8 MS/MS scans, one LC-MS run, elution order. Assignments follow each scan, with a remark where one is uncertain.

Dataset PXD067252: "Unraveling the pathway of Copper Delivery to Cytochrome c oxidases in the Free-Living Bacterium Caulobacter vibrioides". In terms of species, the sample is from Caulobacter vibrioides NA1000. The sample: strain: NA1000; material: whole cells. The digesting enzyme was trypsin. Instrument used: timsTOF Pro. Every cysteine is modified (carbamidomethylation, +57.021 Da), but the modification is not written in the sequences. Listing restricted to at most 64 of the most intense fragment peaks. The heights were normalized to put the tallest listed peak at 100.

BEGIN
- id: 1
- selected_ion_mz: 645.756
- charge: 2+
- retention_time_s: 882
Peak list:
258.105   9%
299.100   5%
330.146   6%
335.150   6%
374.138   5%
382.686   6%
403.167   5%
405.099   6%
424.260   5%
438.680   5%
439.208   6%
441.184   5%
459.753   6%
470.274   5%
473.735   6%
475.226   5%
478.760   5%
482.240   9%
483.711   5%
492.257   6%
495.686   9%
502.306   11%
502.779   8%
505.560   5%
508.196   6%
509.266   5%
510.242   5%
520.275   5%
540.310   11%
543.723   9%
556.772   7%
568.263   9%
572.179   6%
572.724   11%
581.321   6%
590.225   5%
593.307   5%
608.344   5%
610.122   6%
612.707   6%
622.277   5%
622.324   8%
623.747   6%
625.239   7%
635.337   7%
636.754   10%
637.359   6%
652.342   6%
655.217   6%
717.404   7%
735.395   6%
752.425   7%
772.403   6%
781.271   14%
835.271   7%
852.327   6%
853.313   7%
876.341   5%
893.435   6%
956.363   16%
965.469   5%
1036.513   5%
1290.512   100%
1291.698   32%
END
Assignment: FGPHAGGCGDCR [0.90]
Cleavages seen: 4 of 11
Protein: Glucosylceramidase (CCNA_01833, A0A0H3C8X1)
Peak identities: y2 at 335.150 | b4 at 439.208 | b5 at 510.242 | y10^2 at 543.723 | precursor-18^2 at 636.754 | y7 at 781.271 | y8-17 at 835.271 | b10 at 956.363 | precursor at 1290.512

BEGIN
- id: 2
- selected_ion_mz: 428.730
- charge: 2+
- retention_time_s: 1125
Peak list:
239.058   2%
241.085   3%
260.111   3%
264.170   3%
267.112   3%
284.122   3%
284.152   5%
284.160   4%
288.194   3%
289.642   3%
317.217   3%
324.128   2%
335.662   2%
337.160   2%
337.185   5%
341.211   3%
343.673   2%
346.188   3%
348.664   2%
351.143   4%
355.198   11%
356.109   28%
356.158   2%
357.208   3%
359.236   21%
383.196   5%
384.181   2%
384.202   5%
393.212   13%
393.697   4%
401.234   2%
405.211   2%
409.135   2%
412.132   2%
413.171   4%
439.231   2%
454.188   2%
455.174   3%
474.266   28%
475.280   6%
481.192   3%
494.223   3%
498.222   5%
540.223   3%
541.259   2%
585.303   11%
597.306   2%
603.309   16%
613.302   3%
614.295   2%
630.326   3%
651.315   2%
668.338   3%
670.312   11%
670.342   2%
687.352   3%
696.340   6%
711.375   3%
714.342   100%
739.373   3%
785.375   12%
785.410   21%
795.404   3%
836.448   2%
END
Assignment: unknown

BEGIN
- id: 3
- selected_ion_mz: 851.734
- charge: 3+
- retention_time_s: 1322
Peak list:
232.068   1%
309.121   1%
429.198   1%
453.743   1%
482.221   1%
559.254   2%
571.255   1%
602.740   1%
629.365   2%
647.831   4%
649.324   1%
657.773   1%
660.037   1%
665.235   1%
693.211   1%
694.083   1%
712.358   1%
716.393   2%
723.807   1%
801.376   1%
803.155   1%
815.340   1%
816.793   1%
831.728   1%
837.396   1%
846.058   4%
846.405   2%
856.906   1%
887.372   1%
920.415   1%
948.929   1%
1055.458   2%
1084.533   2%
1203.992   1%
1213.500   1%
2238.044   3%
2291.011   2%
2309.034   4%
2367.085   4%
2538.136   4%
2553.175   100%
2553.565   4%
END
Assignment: SVEQSCRPGEEPLCAHSNAPTVK [0.90]
Cleavages seen: 9 of 22
Protein: DUF2975 domain-containing protein (CCNA_03380, A0A0H3CBG0)
Peak identities: y9-18^2 at 453.743 | y6 at 629.365 | y12^2 at 647.831 | y13^2 at 712.358 | y7 at 716.393 | b14^2 at 815.340 | precursor-17^3 at 846.058 | b19^2 at 1055.458 | y10 at 1084.533 | y20 at 2238.044 | b21-17 at 2291.011 | y21 at 2367.085 | precursor at 2553.175

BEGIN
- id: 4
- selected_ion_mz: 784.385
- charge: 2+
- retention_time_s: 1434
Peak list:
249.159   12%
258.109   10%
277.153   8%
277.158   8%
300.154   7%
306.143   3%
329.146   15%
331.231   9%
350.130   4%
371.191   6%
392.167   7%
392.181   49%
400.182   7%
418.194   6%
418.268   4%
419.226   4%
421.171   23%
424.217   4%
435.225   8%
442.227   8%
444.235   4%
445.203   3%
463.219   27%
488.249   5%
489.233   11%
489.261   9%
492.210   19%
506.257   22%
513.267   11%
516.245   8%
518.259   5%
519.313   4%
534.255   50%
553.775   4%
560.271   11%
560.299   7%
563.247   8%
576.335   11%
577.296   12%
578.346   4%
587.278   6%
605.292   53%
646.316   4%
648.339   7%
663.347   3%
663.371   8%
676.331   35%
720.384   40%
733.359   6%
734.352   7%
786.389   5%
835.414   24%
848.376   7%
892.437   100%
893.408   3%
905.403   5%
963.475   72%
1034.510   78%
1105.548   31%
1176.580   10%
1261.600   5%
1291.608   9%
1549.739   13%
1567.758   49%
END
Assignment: not identified

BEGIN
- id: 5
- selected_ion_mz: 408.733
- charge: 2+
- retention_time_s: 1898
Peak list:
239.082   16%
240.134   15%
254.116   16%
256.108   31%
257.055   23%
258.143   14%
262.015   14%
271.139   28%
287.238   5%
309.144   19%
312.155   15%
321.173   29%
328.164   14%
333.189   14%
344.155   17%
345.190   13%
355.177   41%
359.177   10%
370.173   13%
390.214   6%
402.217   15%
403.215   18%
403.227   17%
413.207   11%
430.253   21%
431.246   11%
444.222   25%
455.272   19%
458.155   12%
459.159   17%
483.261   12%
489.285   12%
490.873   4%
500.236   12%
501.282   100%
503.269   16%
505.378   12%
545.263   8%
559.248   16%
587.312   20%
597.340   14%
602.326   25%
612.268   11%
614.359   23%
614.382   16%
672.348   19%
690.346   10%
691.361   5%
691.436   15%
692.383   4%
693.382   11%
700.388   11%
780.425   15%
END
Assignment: none found

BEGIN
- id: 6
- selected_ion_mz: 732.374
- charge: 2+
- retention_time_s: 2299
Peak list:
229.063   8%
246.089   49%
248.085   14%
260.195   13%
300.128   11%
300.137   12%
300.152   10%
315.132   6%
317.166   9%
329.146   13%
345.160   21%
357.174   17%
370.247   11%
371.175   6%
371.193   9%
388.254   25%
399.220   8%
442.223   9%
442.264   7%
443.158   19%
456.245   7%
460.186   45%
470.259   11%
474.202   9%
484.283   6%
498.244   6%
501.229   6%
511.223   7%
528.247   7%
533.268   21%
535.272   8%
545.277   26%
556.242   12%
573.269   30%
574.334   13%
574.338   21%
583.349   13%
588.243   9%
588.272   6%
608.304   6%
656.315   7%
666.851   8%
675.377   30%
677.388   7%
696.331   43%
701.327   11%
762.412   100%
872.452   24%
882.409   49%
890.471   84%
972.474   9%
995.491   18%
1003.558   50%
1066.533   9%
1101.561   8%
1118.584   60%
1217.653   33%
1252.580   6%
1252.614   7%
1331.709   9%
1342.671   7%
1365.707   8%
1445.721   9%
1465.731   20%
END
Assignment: no peptide assigned
Seems to contain ions of: MNVDLQSTWQLK (2+), giving b2 at 246.089 | y2 at 260.195 | b3 at 345.160 | y3 at 388.254 | b4 at 460.186 | b5 at 573.269 | y4 at 574.334 | b6 at 701.327 | y6 at 762.412 | y7 at 890.471 | y8 at 1003.558 | y9 at 1118.584 | y10 at 1217.653

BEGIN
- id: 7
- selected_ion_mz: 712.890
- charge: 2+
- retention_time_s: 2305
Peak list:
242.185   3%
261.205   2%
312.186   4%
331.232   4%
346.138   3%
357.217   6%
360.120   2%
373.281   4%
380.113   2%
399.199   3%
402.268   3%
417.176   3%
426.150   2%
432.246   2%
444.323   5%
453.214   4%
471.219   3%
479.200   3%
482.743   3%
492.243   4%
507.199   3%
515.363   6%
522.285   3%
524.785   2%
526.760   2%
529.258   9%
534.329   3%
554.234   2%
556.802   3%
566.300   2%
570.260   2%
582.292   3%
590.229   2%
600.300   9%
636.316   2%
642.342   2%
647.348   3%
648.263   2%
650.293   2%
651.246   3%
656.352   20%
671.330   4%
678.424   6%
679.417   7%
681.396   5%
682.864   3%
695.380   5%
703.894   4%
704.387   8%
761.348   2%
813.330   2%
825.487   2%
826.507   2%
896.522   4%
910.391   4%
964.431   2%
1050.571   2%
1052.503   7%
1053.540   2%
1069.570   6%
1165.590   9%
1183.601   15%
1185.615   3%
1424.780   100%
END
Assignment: LKDGDAFYAALLK [0.99]
Cleavages seen: 10 of 12
Protein: DUF885 domain-containing protein (CCNA_03148, A0A0H3CAV8)
Peak identities: b2 at 242.185 | b3 at 357.217 | y3 at 373.281 | y4 at 444.323 | int(AFYA) at 453.214 | y5 at 515.363 | b10^2 at 526.760 | b5 at 529.258 | b6-18 at 582.292 | b6 at 600.300 | y12-18^2 at 647.348 | y12^2 at 656.352 | y6 at 678.424 | precursor-18^2 at 703.894 | precursor-17^2 at 704.387 | y7 at 825.487 | y8 at 896.522 | b9-17 at 964.431 | y10-18 at 1050.571 | b10 at 1052.503 | b11 at 1165.590 | y11 at 1183.601 | precursor at 1424.780

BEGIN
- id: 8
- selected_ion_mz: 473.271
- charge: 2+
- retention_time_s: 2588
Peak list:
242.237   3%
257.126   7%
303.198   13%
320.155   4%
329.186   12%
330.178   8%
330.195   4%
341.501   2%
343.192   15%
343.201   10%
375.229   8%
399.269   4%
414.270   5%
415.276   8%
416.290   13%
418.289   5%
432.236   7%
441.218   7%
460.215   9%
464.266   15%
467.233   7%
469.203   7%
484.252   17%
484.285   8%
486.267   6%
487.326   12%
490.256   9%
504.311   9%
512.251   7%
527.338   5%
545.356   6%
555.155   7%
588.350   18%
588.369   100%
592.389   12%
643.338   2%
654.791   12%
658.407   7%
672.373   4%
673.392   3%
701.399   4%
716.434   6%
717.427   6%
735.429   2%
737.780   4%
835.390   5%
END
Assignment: not identified